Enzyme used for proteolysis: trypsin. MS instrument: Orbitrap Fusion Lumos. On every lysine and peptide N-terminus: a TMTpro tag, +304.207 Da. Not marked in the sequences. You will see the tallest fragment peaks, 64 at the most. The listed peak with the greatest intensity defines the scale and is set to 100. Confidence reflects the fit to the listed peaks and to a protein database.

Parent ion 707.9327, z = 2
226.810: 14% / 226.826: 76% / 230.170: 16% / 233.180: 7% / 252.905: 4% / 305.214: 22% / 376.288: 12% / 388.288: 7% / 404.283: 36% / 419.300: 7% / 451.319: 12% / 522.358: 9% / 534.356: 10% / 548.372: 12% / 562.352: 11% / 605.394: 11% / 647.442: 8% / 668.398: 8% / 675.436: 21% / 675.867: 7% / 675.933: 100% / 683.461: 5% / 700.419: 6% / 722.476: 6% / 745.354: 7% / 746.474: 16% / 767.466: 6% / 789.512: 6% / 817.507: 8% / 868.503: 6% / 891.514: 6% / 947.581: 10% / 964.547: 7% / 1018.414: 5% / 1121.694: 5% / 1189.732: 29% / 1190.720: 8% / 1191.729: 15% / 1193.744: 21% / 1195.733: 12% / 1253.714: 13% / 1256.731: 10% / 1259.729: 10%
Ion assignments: [(451.319, "y1 +K"), (404.283, "b1 +V"), (562.352, "b3 +SA"), (675.436, "b4 +I"), (746.474, "b5 +A"), (817.507, "b6 +A"), (964.547, "b7 +M[Oxidation]"), (605.394, "y3-CH4SO"), (947.581, "y7-CH4SO"), (376.288, "a1"), (534.356, "a3"), (647.442, "a4"), (789.512, "a6"), (675.933, "prec-CH4SO++"), (305.214, "cleaved tag")]
Best candidate: VSAIAAM[Oxidation]K, confident
Modifications: oxidation on M7
Molecular formula: C50[13C]14H113N11[15N]4O17S
Explained intensity: 46%
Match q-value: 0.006
Observed mass: 1413.851 Da
Stretches of unproven order: S2-A3